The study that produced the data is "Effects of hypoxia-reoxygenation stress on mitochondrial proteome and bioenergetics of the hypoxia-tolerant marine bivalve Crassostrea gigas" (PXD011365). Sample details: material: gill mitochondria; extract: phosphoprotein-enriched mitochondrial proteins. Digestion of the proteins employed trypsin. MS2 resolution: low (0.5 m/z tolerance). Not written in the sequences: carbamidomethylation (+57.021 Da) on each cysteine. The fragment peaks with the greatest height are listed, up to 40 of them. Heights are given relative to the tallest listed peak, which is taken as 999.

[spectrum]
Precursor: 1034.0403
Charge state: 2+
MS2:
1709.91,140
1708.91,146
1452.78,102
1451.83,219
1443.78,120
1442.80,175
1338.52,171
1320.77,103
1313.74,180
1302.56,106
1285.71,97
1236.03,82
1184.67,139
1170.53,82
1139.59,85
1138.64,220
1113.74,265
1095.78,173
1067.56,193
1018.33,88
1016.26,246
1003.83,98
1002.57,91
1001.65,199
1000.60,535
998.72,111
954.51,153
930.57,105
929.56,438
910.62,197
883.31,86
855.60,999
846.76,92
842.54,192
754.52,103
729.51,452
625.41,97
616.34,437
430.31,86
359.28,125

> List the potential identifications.
1) ELDPGLEEAIASIIWASPR (confident)

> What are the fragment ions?
y16^2 855.60, y9 1000.60, y6 729.51, y8 929.56, y5 616.34, y10 1113.74, b11 1138.64, b14 1451.83, y9 isotope 1001.65, b10 1067.56, y7 842.54, y12 1313.74, y13 1442.80, b9 954.51, b16 1708.91, y16 1709.91, y11 1184.67, y3 359.28, y13 isotope 1443.78, y8 isotope 930.57, b7 754.52, b13-H2O 1320.77, b14 isotope 1452.78, b6 625.41, y4 430.31, b8 883.31, b11 isotope 1139.59

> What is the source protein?
IST1 homolog (CGI_10028370, K1QK98), residues 91 to 109; it is shared, with other genes numbering 1.